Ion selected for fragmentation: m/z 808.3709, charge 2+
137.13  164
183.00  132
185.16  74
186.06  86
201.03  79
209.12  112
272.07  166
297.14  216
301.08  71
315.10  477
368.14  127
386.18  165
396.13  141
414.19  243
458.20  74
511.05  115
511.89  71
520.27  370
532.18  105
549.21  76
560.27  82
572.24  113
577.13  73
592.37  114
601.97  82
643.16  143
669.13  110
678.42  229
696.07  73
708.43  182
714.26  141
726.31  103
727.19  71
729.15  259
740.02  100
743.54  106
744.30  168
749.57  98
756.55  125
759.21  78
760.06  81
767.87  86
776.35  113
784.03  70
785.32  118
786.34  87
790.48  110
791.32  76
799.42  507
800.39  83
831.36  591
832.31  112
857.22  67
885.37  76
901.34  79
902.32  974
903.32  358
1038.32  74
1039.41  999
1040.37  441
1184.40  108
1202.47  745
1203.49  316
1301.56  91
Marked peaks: y1 +R(+10) 185.16, y2 +S 272.07, y4 +GE 458.20, y5 +N 572.24, y6 +A 643.16, y7 +T 744.30, y8 +S 831.36, y9 +A 902.32, y10 +H 1039.41, y10^2 520.27, y11 +Y 1202.47, y11^2 601.97, y12 +V 1301.56, y13^2 +N 708.43, b2 +EA 201.03, b3 +N 315.10, b4 +V 414.19, b5 +Y 577.13, b6 +H 714.26, b7 +A 785.32, y7-H2O 726.31, y9-NH3 885.37, y11-H2O 1184.40, b2-H2O 183.00, b3-H2O 297.14, b4-H2O 396.13, b5-NH3 560.27, a4 386.18, a5 549.21, precursor-H2O^2 799.42, y8 isotope 832.31, y9 isotope 903.32, y10 isotope 1040.37, y11 isotope 1203.49
Assignment: EANVYHASTANGESR(+10)
Assignment confidence: 99%
Modified residues: a heavy SILAC label on R15 | Calculated monoisotopic mass: 1614.7262 Da | Precursor error: +0.7 ppm | Share of listed intensity explained: 74% | From protein: Serine/threonine-protein kinase RIO1 (RIOK1, Q9BRS2) | Position in protein: 191-205 | Stretches of unproven order: E1-A2, G12-E13

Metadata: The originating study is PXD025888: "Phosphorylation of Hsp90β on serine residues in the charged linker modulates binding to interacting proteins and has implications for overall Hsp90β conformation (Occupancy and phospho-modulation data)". The sample under study is from Homo sapiens. Tandem mass spectra were obtained on Orbitrap Fusion. Expect fragment mass errors of up to 0.5 m/z.